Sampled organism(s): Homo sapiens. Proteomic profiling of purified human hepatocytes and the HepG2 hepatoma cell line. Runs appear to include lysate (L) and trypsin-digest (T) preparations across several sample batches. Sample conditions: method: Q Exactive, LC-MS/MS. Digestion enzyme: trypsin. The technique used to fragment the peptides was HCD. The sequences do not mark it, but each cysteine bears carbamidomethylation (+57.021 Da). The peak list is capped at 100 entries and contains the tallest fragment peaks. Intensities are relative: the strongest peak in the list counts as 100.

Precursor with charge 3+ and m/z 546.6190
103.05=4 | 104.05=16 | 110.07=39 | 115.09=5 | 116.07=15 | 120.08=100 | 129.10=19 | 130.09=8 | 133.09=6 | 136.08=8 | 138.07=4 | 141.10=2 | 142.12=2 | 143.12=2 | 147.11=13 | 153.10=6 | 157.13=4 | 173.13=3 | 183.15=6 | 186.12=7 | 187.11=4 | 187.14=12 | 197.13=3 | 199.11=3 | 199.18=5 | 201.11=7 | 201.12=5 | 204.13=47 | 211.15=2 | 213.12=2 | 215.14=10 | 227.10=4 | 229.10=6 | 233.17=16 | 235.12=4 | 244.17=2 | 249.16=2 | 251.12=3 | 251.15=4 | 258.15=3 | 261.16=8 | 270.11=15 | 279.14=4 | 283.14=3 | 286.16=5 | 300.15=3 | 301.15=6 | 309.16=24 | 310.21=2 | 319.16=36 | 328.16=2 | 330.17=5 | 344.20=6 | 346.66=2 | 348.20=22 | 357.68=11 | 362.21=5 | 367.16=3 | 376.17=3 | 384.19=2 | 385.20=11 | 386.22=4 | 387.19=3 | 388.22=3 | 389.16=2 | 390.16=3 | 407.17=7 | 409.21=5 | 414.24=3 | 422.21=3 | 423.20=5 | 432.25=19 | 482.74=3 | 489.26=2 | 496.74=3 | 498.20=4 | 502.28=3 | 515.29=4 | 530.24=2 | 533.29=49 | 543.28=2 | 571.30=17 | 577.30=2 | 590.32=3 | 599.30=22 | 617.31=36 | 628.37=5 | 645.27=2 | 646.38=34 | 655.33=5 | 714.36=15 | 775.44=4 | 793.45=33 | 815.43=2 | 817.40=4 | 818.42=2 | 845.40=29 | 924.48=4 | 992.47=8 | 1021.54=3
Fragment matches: y1 147.11, y2 204.13, y3 319.16, y4 432.25, y5 533.29, y6 646.38, y7 793.45, y8 924.48, y9 1021.54, b2 211.15, b3 348.20, b5 502.28, b6 617.31, b6++ 309.16, b7 714.36, b7++ 357.68, b8 845.40, b8++ 423.20, b9 992.47, b9++ 496.74, y1-H2O 129.10, y1-NH3 130.09, y2-H2O 186.12, y2-NH3 187.11, y3-H2O 301.15, y4-H2O 414.24, y5-H2O 515.29, y5-H2O++ 258.15, y6-H2O 628.37, y7-H2O 775.44, y7-H2O++ 388.22, b6-H2O 599.30, b6-H2O++ 300.15, a2 183.15, a8 817.40, int LT-CO 187.14, int LT-H2O 197.13, int PM-CO 201.11, int LT 215.14, int PM 229.10, int FL-CO 233.17, int HP 235.12, int LH 251.15, int FL 261.16, int PGD 270.11, int TLD 330.17, int FLT-H2O 344.20, int FLT 362.21, int PGDP 367.16, int TLDG 387.19, int HPGD 407.17, int PGDPM 498.20, int PGDPMF 645.27, imm. M 104.05, imm. H 110.07, imm. F 120.08
Interpretation: PLHPGDPMFLTLDGK
Reliability: 0.99
Close rivals: none in contention
Modifications: none
Calculated monoisotopic mass: 1636.8283 Da
Share of listed intensity explained: 81%
Source protein: Aspartoacylase (ASPA, P45381)
Protein's organism: Homo sapiens
Order not fixed by the main ion series: P1-L2, P4-G5